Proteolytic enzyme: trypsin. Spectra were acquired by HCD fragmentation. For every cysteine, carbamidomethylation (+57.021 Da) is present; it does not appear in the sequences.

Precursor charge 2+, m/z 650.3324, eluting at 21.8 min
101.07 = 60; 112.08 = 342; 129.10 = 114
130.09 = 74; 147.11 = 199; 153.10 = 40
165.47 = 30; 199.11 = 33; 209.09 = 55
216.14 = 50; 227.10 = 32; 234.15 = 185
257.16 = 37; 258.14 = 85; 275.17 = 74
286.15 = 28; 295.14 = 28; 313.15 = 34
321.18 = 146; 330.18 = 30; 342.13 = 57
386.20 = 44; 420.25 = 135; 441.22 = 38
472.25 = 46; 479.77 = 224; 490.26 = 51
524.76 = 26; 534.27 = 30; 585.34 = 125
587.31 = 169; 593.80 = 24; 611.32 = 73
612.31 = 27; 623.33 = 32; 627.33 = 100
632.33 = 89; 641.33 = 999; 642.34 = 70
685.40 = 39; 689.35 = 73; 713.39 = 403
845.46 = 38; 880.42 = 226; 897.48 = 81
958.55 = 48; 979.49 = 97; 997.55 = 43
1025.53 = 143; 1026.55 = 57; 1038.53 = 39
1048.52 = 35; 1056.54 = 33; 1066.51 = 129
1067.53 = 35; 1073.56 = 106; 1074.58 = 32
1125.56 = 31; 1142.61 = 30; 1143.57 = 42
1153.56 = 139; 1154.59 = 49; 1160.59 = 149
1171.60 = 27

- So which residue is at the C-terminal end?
  That is lysine (K).

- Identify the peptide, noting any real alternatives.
  (ac)-PSDLRPGDVSSK
Certainty: 99%
Lower-ranked matches: none found

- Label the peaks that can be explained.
  641.33  prec-18^2
112.08  a1
880.42  b8
479.77  y9^2
147.11  y1
234.15  y2
1160.59  y11
321.18  y3
1153.56  b11
420.25  y4
1066.51  b10
129.10  y1-18
1073.56  y10
979.49  b9
130.09  y1-17
611.32  b5
689.35  y7
342.13  b3
209.09  b2-18
216.14  y2-18
958.55  y9
472.25  internal-SDLR
1143.57  y11-17
845.46  y8
1048.52  b10-18
199.11  a2
1056.54  y10-17
227.10  b2
1125.56  a11
524.76  b10-18^2